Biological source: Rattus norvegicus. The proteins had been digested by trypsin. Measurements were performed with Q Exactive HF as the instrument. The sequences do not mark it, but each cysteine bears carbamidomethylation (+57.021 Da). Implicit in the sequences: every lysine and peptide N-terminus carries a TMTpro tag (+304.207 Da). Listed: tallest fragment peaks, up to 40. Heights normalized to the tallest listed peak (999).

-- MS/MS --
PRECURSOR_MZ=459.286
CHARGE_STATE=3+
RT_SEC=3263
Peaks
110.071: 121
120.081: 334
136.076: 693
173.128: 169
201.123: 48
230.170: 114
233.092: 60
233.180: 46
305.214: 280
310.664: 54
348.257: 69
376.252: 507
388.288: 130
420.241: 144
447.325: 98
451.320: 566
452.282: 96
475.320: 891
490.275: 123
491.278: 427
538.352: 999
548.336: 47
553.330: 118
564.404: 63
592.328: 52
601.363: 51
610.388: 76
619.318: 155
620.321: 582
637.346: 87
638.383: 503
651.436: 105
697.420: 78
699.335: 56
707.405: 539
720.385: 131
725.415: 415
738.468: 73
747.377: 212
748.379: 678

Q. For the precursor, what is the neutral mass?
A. 1374.836 Da = 3 × (m/z − 1.00728).

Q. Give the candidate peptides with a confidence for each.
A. GYLSLSK (highly likely, 90%)

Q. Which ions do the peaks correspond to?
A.
* 136.076 = Imm-Y
* 305.214 = cleaved tag
* 451.320 = y1
* 538.352 = y2
* 610.388 = a3
* 638.383 = b3
* 651.436 = y3
* 697.420 = a4
* 707.405 = b4-H2O
* 725.415 = b4
* 738.468 = y4